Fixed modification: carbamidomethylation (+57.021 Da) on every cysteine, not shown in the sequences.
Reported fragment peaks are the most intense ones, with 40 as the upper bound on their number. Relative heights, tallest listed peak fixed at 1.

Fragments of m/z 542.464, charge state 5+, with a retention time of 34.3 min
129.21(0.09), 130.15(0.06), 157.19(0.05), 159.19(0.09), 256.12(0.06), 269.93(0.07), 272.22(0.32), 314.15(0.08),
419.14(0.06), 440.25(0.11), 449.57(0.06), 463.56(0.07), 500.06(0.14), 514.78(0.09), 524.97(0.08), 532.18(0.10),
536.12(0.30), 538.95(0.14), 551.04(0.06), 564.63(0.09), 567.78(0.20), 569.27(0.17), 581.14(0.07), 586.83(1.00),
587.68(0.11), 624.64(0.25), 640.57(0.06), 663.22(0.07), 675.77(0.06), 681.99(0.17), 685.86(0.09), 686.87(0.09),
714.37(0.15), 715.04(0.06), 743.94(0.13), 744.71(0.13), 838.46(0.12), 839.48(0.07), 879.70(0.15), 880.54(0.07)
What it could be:
1. SPAPSEPGDIGSGWDKEKPSREEPR - 98%
Elemental formula: C115H178N34O42 | Calculated mass: 2707.2838 Da | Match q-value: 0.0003 | From protein: Uncharacterized protein (TK0001_5205, A0A1P8QK16) | Location: 35-59 | Taxon: Methylorubrum extorquens | Residues whose order the peaks leave open: S1-A3, P4-S5, G8-D9, G11-W14, D15-K16, K18-E23, P24-R25
Fragment annotation: [(159.19, "Imm-W"), (256.12, "b3"), (272.22, "y2"), (440.25, "b5"), (500.06, "y8^2+"), (564.63, "y9^2+"), (567.78, "b13-H2O^2+ or y14^3+"), (569.27, "b6"), (586.83, "y15^3+"), (624.64, "y16^3+"), (681.99, "y18^3+"), (685.86, "y11^2+"), (714.37, "y19^3+"), (838.46, "b9"), (839.48, "b9 M+1"), (879.70, "y15^2+")]

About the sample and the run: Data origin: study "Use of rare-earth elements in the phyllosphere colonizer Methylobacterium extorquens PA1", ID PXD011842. Origin (species): Methylorubrum extorquens PA1. Sample details: strain: PA1; material: bacterial cells. The sample was digested using trypsin. The mass spectrometer used was Orbitrap Fusion, with HCD as the fragmentation method. Low-resolution MS/MS; allow 0.5 m/z on fragment masses.